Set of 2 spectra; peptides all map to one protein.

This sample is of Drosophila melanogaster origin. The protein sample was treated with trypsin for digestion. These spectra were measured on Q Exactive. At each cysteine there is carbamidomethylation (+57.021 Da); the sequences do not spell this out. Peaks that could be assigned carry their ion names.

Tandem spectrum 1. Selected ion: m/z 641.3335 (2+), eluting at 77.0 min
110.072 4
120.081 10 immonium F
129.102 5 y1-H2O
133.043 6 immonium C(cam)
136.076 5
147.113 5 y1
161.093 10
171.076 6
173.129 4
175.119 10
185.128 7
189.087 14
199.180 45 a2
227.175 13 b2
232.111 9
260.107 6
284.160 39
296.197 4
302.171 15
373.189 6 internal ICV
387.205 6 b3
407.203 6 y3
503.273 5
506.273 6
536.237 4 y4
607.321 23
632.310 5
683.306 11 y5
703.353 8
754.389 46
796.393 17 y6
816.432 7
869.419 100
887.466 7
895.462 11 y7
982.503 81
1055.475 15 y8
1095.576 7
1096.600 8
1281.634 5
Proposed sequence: IICVLFEEMK, high, 99%

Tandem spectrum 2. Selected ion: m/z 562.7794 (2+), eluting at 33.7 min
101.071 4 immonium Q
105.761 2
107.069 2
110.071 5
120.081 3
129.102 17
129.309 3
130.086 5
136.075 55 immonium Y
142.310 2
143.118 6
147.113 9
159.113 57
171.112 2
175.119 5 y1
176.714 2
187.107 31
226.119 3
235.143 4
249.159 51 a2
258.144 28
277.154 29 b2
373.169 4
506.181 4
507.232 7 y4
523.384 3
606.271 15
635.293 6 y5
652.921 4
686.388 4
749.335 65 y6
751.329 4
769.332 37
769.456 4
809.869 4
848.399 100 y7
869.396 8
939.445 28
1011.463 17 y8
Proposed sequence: IYVNQCTAR, high, 99%
Probably mixed in: SVAVYSEQDK (2+), giving y1 147.113, b2 187.107, b3 258.144, y5 606.271, y6 769.332, y8 939.445

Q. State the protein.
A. FI06002p (Rcd7, Q9VW08).

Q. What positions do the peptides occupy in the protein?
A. IYVNQCTAR (154-162), IICVLFEEMK (251-260).

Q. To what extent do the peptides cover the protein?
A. They cover 19 of 397 residues (5%).